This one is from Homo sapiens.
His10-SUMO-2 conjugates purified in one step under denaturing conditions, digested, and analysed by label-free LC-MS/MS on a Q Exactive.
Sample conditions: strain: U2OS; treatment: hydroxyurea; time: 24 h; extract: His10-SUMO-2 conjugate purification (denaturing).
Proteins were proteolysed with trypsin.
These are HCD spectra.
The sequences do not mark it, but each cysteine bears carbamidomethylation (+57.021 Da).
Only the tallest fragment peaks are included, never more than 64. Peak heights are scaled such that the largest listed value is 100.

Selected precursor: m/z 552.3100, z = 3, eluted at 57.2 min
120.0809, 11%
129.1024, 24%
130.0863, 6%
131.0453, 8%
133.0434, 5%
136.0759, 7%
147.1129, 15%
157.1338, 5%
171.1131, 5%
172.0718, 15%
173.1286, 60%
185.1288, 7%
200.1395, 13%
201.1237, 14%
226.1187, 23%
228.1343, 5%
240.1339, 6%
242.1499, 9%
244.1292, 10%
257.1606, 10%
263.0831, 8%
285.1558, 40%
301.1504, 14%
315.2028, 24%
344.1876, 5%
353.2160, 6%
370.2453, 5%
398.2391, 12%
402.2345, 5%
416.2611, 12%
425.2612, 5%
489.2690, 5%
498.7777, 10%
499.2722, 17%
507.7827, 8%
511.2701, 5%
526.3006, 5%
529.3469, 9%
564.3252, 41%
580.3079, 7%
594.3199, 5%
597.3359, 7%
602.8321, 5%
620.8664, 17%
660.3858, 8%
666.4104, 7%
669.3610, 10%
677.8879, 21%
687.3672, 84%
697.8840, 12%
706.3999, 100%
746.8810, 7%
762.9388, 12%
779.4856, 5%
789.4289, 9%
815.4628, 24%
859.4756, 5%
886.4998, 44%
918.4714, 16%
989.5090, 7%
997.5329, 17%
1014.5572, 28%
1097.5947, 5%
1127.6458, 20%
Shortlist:
- [Carbamyl]-SLGNILQAKPTSSPAK (prob. 99%)
PTMs: carbamylation on the N-terminus
Error: +1.9 ppm
Intensity explained: 74%
Protein: Treacle protein (TCOF1, Q13428)
Labelled peaks: [(129.1024, "y1-H2O"), (130.0863, "y1-NH3"), (131.0453, "b1"), (147.1129, "y1"), (171.1131, "LG internal"), (172.0718, "GN internal"), (200.1395, "y2-H2O"), (201.1237, "y2-NH3"), (226.1187, "b2-H2O"), (228.1343, "NI internal"), (242.1499, "LQ internal"), (244.1292, "b2"), (285.1558, "LGN internal"), (301.1504, "b3"), (315.2028, "y3"), (344.1876, "y7 2+"), (398.2391, "LGNI internal"), (402.2345, "y4"), (489.2690, "y5"), (498.7777, "y10-H2O 2+"), (499.2722, "y10-NH3 2+"), (507.7827, "y10 2+"), (564.3252, "y11 2+"), (620.8664, "y12 2+"), (669.3610, "y7-H2O"), (677.8879, "y13 2+"), (687.3672, "y7"), (697.8840, "y14-NH3 2+"), (706.3999, "y14 2+"), (762.9388, "y15 2+"), (815.4628, "y8"), (886.4998, "y9"), (997.5329, "y10-NH3"), (1014.5572, "y10"), (1127.6458, "y11")]